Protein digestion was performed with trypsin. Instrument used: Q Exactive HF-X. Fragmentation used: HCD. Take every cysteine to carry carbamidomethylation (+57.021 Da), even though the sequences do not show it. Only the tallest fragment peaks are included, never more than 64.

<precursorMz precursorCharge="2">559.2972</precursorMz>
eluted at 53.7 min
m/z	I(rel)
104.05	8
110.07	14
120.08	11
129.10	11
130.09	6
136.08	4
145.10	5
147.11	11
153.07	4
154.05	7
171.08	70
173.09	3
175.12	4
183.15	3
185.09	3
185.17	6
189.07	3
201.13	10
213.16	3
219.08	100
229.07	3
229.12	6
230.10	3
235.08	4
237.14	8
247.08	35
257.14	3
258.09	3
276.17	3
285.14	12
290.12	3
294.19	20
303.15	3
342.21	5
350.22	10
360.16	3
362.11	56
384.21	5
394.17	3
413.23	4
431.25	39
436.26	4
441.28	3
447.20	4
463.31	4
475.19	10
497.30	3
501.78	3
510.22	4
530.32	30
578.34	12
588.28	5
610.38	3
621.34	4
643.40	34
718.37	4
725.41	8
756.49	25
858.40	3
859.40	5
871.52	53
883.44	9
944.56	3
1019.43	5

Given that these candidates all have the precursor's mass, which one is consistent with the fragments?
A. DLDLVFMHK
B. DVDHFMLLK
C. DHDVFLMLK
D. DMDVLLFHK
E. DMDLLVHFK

Best fit: E

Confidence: 99%
Peak labels:
104.05	immonium M
110.07	immonium H
120.08	immonium F
129.10	y1-H2O
130.09	y1-NH3
147.11	y1
185.17	LV-CO internal
201.13	DL-CO internal
213.16	LV internal
219.08	a2
229.07	b2-H2O
229.12	DL internal
237.14	VH internal
247.08	b2
257.14	HF-CO internal
276.17	y2-H2O
285.14	HF internal
294.19	y2
342.21	DLL internal
350.22	LVH internal
360.16	MDL internal
362.11	b3
384.21	VHF internal
413.23	y3-H2O
431.25	y3
436.26	y7(2+)
441.28	DLLV internal
447.20	a4
463.31	LLVH internal
475.19	b4
497.30	LVHF internal
501.78	y8(2+)
530.32	y4
588.28	b5
643.40	y5
756.49	y6
871.52	y7